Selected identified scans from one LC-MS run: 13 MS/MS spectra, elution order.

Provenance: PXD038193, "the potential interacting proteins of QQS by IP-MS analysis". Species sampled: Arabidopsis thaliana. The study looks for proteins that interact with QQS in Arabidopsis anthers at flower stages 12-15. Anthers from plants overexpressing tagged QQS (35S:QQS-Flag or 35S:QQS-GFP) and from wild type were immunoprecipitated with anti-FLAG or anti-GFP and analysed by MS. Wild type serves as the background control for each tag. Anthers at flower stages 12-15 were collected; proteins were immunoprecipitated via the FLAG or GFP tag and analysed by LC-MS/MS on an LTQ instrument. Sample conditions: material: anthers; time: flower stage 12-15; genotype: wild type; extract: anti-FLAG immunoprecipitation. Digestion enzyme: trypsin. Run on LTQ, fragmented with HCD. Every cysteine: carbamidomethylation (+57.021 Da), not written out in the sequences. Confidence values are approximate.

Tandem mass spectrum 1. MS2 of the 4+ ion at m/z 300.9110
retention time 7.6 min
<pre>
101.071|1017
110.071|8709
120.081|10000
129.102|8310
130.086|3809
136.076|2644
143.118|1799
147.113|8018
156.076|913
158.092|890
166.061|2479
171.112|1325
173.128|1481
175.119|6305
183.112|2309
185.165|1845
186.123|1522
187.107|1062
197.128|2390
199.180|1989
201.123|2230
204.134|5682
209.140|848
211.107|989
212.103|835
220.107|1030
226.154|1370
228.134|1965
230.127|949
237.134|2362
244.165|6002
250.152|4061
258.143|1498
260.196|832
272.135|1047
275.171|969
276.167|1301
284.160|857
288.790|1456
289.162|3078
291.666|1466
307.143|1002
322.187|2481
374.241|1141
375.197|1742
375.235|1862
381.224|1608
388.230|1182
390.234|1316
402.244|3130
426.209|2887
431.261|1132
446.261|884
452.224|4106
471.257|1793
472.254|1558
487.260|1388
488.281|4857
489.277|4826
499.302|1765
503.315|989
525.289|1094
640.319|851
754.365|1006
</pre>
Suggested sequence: IVHPNDHVNR
Confidence in the match: 99%
Could also be: none
Annotated peaks: imm. H (110.071), y1-NH3 (158.092), y1 (175.119), a2 (185.165), y2-NH3 (272.135), y2 (289.162), y3 (388.230), y7^2 (426.209), y4 (525.289), y5 (640.319), y6 (754.365)

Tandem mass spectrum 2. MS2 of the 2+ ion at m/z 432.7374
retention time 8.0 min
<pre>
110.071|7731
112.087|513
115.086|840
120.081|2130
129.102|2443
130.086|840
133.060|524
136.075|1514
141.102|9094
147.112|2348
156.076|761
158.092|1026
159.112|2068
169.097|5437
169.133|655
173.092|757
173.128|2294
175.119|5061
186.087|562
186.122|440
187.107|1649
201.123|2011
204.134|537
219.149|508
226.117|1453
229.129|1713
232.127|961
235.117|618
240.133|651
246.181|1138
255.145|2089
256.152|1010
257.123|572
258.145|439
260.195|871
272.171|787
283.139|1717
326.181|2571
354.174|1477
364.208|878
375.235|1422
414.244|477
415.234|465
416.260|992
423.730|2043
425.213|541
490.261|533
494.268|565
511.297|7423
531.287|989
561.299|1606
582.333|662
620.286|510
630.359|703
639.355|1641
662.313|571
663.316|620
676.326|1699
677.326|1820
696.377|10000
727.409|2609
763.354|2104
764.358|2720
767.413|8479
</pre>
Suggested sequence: PAGGAPAAPR
Confidence in the match: 90%
Could also be: none
Annotated peaks: imm. R-NH3 (112.087), a2 (141.102), y1-NH3 (158.092), b2 (169.097), y1 (175.119), int. AGG (186.087), b3 (226.117), int. APA (240.133), y2-NH3 (255.145), y5^2 (256.152), int. AGGA (257.123), y2 (272.171), b4 (283.139), y3-NH3 (326.181), b5 (354.174), y4 (414.244), precursor-H2O^2 (423.730), y5-NH3 (494.268), y5 (511.297), y6 (582.333), y7 (639.355), y8 (696.377), y9 (767.413)
Probable second peptide in the scan: HPVDLQR [z=2] - b2 (235.117), y3 (416.260), y4 (531.287), y5 (630.359), y6 (727.409)

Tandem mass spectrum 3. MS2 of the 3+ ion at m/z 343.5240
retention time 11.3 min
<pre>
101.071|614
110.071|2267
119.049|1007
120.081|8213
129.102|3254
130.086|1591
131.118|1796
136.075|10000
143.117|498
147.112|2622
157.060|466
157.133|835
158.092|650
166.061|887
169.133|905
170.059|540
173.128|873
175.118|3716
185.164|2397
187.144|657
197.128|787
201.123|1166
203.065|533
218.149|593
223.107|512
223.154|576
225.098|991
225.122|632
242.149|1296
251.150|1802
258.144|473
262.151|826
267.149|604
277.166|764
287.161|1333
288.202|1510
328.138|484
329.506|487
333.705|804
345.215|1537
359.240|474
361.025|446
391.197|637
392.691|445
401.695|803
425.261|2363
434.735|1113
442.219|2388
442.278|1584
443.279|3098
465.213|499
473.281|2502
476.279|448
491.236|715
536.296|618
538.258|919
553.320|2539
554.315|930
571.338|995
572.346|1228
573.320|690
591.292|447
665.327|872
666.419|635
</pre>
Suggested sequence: LLHSLSCAK
Confidence in the match: 90%
Could also be: none
Annotated peaks: imm. H (110.071), y1-H2O (129.102), y1-NH3 (130.086), y1 (147.112), y2-NH3 (201.123), y2 (218.149), y7-H2O^2 (392.691), y7^2 (401.695), y4 (465.213), y6 (665.327)

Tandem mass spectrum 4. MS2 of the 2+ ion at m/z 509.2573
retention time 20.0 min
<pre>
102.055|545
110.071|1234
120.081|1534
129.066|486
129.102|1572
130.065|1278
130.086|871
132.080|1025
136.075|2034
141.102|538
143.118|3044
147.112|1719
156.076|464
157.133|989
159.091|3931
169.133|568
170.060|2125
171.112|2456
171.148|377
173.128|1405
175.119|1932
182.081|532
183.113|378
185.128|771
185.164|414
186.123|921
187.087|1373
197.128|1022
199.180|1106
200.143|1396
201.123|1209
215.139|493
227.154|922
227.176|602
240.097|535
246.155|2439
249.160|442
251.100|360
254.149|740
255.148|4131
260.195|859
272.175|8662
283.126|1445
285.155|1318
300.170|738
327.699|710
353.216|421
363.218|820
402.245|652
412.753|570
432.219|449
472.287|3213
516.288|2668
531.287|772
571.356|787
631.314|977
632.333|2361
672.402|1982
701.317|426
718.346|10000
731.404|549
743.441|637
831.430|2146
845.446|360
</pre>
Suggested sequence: WISDNGGLR
Confidence in the match: 99%
Could also be: none
Annotated peaks: imm. W (159.091), y1 (175.119), a2 (272.175), b2 (300.170), y4 (402.245), y5 (516.288), y6 (631.314), y7-NH3 (701.317), y7 (718.346), y8 (831.430)
Probable second peptide in the scan: GLNVTVADAR [z=2] - b2 (171.112), y2 (246.155), b3 (285.155), y4 (432.219), y5 (531.287), y6 (632.333), y7 (731.404), y8 (845.446)

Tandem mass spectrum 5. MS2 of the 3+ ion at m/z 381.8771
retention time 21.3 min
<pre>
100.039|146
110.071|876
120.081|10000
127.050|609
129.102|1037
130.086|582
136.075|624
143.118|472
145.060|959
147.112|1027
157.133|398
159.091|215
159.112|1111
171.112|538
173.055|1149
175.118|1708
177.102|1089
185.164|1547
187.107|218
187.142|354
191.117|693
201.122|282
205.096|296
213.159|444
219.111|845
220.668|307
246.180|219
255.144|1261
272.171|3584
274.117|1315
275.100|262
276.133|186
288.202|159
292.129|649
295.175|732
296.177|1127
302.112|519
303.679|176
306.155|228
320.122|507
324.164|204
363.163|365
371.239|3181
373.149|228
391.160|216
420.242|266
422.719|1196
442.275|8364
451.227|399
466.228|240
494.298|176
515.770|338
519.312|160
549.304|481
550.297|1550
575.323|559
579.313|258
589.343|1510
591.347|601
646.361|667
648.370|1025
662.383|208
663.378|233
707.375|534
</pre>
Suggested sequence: LSVHGMVSSVK
Confidence in the match: 90%
Could also be: none
Annotated peaks: imm. H (110.071), y1-H2O (129.102), y1-NH3 (130.086), y1 (147.112), b2 (201.122), y2 (246.180), y4 (420.242), y8^2 (422.719), y10^2 (515.770), y5 (519.312), y7 (707.375)

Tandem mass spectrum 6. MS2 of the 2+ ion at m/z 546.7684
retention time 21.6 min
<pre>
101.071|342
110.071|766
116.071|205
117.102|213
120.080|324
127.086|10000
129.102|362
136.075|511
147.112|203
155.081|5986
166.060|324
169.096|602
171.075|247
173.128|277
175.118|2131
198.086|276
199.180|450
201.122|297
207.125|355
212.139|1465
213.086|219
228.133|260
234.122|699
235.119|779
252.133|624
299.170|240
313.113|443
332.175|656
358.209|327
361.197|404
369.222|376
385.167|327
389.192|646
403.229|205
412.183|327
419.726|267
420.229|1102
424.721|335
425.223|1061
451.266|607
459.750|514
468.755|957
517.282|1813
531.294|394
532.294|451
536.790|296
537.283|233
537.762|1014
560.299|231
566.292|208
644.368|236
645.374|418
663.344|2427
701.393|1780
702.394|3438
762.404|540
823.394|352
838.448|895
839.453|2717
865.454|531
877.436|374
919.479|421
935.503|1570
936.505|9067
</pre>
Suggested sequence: QSDVPDIYR
Confidence in the match: 90%
Could also be: none
Annotated peaks: a1 (101.071), imm. Y (136.075), y1 (175.118), b2-H2O (198.086), b3-H2O (313.113), y5^2 (332.175), b4-H2O (412.183), y3 (451.266), precursor-H2O^2 (537.762), y4 (566.292), y5 (663.344), y6 (762.404), y7 (877.436)

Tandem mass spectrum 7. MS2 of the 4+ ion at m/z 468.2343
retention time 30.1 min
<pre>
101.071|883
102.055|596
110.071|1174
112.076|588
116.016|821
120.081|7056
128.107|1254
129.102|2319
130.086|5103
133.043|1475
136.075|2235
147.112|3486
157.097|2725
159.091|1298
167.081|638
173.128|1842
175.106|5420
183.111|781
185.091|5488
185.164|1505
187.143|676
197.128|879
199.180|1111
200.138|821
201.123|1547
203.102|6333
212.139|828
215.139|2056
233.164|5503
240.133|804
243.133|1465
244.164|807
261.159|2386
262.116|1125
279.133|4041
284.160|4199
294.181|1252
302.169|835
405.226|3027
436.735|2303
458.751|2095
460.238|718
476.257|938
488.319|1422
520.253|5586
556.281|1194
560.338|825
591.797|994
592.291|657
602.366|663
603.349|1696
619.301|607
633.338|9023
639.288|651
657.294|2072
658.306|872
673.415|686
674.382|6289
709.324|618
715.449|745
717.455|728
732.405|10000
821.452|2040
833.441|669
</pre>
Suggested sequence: IEITCAACGGHLGHVFK
Confidence in the match: 90%
Could also be: none
Annotated peaks: imm. E (102.055), imm. H (110.071), imm. F (120.081), y1-H2O (129.102), y1-NH3 (130.086), imm. C(cam) (133.043), y1 (147.112), y3^2 (197.128), a2 (215.139), b2 (243.133), y2 (294.181), y9^2 (476.257), y10^2 (556.281), y11^2 (591.797)

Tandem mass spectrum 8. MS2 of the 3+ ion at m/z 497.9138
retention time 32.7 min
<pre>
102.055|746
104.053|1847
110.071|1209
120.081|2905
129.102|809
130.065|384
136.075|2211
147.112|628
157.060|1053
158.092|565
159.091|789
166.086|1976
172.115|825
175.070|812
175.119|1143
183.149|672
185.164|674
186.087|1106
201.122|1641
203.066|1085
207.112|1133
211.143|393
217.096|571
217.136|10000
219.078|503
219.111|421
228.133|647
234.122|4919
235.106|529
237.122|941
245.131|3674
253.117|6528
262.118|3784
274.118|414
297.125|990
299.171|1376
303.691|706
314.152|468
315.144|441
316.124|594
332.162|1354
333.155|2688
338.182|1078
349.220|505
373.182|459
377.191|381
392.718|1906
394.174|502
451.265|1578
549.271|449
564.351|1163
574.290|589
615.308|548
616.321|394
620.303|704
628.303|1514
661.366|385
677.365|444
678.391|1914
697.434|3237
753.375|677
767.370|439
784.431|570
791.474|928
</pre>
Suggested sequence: RGGIDEPFAWESK
Confidence in the match: 90%
Could also be: none
Annotated peaks: imm. E (102.055), imm. F (120.081), y1-H2O (129.102), y1 (147.112), imm. W (159.091), y4 (549.271), y5 (620.303), b6 (628.303), y6 (767.370)

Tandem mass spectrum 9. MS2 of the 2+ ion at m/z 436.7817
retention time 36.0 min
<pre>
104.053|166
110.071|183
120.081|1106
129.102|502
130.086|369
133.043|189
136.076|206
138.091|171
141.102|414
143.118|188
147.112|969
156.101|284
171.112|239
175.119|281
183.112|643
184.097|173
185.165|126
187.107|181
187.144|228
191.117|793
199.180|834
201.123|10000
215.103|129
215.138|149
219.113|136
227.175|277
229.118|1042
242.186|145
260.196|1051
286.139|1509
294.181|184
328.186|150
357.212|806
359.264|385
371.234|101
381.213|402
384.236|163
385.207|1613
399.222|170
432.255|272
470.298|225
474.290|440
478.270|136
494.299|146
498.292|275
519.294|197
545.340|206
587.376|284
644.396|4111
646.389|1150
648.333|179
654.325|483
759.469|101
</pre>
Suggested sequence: LLTLSGLR
Confidence in the match: 90%
Could also be: none
Annotated peaks: y1 (175.119), a2 (199.180), b2 (227.175), y7-H2O^2 (371.234), y4 (432.255), y5 (545.340), y6 (646.389), y7 (759.469)
Probable second peptide in the scan: DLGLDVIK [z=2] - y1 (147.112), b2 (229.118), y2 (260.196), b3 (286.139), y3 (359.264), b4 (399.222), y4 (474.290), y5 (587.376), y6 (644.396)

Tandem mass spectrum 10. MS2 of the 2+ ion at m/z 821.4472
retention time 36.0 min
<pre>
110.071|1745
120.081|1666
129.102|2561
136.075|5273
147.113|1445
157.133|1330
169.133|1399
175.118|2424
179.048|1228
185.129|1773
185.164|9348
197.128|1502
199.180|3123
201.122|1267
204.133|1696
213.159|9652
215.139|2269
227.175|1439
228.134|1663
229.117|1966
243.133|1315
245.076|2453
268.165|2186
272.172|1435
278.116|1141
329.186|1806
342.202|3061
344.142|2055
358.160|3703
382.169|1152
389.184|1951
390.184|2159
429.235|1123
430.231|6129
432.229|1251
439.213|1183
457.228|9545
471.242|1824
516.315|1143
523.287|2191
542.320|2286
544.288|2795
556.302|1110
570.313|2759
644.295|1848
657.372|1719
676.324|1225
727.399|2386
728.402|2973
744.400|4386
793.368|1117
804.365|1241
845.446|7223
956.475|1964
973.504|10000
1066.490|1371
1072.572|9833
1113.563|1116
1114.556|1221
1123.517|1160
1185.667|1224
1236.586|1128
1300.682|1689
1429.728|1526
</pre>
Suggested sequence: LVEDIVQTSINTGPR
Confidence in the match: 99%
Could also be: none
Annotated peaks: y1 (175.118), a2 (185.164), int. SI (201.122), b2 (213.159), int. VQ (228.134), int. VE (229.117), int. ED (245.076), y2 (272.172), b3 (342.202), int. EDI (358.160), a4 (429.235), int. QTSI (430.231), b4 (457.228), a5 (542.320), y5 (544.288), b5 (570.313), y6 (657.372), y7 (744.400), y8 (845.446), y9-NH3 (956.475), y9 (973.504), y10 (1072.572), y11 (1185.667), y12 (1300.682), y13 (1429.728)

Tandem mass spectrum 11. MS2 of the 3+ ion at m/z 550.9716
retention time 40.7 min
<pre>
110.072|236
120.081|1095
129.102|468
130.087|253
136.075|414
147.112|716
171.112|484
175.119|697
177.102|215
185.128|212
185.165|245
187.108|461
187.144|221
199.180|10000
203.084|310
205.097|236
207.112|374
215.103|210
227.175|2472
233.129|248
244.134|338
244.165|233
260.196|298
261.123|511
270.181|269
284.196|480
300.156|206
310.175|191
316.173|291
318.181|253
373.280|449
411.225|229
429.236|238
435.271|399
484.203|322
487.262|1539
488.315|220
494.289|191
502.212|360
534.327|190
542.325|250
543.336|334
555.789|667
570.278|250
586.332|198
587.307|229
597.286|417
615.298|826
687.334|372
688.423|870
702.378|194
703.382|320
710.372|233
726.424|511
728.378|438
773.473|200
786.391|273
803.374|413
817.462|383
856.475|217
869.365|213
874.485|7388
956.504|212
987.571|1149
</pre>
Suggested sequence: IGVIGTPPLGCVPSQR
Confidence in the match: 90%
Could also be: none
Annotated peaks: b2 (171.112), y1 (175.119), y4^2 (244.134), b3 (270.181), y4 (487.262), y10^2 (555.789), y5 (586.332), y7 (803.374)
Probable second peptide in the scan: IIGESLDLIK [z=2] - y1 (147.112), b2 (227.175), y2 (260.196), b3 (284.196), y3 (373.280), y6 (688.423), b7 (728.378), y7 (817.462), y8 (874.485), y9 (987.571)

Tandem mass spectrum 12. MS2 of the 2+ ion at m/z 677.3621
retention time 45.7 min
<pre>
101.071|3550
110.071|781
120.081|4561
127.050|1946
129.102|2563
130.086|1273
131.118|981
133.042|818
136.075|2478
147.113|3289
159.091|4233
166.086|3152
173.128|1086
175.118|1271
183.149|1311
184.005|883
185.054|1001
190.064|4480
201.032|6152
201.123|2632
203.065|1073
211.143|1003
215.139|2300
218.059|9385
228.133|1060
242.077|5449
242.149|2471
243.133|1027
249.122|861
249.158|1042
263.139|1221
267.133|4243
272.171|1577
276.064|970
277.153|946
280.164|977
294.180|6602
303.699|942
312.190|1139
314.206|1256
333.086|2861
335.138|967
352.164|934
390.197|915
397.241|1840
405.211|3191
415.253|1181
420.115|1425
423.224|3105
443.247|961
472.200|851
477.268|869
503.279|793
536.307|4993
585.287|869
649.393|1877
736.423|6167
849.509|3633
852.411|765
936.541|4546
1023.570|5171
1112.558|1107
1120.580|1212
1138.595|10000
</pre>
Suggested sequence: LQFIYADLGDAK
Confidence in the match: 90%
Could also be: none
Annotated peaks: imm. Q (101.071), imm. F (120.081), y1-H2O (129.102), y1-NH3 (130.086), imm. Y (136.075), y1 (147.113), y2-NH3 (201.123), b2 (242.149), y4 (390.197), y5 (503.279), y8 (852.411), y10 (1112.558)
Probable second peptide in the scan: GCDSSLSILEFK [z=2] - b2 (218.059), y2 (294.180), b3 (333.086), b4 (420.115), y3 (423.224), y4 (536.307), y5 (649.393), y6 (736.423), y7 (849.509), y8 (936.541), y9 (1023.570), y10 (1138.595)

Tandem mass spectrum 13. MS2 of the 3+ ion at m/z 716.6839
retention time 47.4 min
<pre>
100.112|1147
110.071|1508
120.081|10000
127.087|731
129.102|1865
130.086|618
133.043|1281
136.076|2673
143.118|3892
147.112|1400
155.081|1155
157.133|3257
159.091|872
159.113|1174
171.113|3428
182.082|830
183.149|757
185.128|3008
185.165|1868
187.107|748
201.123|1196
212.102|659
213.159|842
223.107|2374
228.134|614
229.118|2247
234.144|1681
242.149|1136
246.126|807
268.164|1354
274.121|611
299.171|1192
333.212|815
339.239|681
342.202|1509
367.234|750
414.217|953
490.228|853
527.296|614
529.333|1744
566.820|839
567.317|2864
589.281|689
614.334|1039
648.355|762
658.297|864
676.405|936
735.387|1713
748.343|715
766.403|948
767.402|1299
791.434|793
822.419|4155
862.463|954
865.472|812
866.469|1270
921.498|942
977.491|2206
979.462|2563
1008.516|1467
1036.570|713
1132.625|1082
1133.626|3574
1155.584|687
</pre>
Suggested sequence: AVATEADSTFFSVSSSDLVSK
Confidence in the match: 99%
Could also be: none
Annotated peaks: imm. F (120.081), y1-H2O (129.102), y1-NH3 (130.086), a2 (143.118), y1 (147.112), b2 (171.113), y2 (234.144), b3 (242.149), y3 (333.212), y6 (648.355), b7 (658.297), y7 (735.387), y8 (822.419), y10 (1008.516), y11 (1155.584)